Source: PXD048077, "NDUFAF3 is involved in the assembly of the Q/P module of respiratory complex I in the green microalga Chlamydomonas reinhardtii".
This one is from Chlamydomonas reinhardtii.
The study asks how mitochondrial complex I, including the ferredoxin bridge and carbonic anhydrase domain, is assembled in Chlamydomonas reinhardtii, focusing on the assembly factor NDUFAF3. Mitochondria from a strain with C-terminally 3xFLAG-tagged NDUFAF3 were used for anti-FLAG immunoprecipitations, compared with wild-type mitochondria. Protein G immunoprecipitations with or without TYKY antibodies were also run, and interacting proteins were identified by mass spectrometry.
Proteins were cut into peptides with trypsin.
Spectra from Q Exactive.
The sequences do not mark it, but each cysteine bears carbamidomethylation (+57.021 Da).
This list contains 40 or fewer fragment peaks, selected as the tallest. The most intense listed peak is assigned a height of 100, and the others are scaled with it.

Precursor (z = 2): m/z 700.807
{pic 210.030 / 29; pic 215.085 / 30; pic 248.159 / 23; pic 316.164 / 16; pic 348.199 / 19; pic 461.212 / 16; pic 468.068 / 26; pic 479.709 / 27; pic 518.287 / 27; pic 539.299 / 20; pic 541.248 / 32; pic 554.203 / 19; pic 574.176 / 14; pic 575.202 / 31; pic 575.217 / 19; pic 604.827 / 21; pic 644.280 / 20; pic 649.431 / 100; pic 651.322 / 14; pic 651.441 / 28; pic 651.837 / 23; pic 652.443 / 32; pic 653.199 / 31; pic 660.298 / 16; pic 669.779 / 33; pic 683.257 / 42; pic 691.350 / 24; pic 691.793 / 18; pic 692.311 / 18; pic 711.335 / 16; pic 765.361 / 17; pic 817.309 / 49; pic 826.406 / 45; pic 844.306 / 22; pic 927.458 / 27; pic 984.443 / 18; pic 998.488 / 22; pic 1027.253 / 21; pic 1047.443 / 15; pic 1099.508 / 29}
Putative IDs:
  WDN[Deamidated]GTSAEAVAAHA	65%
Peak assignments:
539.299	y6
541.248	y12-H2O++
575.217	b5
691.793	p-H2O++
692.311	p-NH3++
826.406	y9
844.306	b8-H2O
927.458	y10
1099.508	y12